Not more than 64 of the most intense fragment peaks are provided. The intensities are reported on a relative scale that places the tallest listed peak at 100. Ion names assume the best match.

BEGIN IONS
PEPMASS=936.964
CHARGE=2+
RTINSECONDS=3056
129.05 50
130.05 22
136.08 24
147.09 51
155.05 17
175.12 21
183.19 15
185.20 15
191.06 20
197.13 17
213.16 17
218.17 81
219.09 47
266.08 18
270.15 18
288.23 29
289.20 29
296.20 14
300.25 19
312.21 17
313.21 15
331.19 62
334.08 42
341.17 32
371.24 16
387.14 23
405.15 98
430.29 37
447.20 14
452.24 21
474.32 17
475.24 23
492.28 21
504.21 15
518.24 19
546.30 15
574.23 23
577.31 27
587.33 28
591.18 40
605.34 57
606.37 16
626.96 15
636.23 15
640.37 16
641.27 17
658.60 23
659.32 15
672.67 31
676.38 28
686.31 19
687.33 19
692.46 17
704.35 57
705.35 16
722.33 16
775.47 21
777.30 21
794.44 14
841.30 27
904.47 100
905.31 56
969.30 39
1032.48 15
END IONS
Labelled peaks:
y(1): 147.09
y(2): 218.17
y(3): 331.19
y(4): 430.29
y(6): 692.46
y(8): 904.47
y(9): 1032.48
b(3): 334.08
b(4): 405.15
b(5): 518.24
b(7): 704.35
b(8): 841.30
b(9): 969.30
b(11) 2+: 591.18
y(1)-H2O: 129.05
b(4)-H2O: 387.14
b(7)-H2O: 686.31
a(2): 191.06
imm Y: 136.08
b(7) M+1: 705.35
y(8) M+1: 905.31
Potential peptides: {"M[+15.9949]ADAIDAHQPDYVVLAK": "99%"}
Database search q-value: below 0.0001
Neutral mass: 1871.913 Da

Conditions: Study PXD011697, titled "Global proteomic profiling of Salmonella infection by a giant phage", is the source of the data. organism=Salmonella phage SPN3US. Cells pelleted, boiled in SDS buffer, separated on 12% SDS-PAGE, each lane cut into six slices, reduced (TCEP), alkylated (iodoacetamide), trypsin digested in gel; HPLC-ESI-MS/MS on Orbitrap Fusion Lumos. Sample conditions: material: cells; medium: M9CA medium with glucose. Peptides were generated by digestion with trypsin. Instrument for these spectra: Orbitrap Fusion Lumos. Fragment tolerance: 0.5 m/z.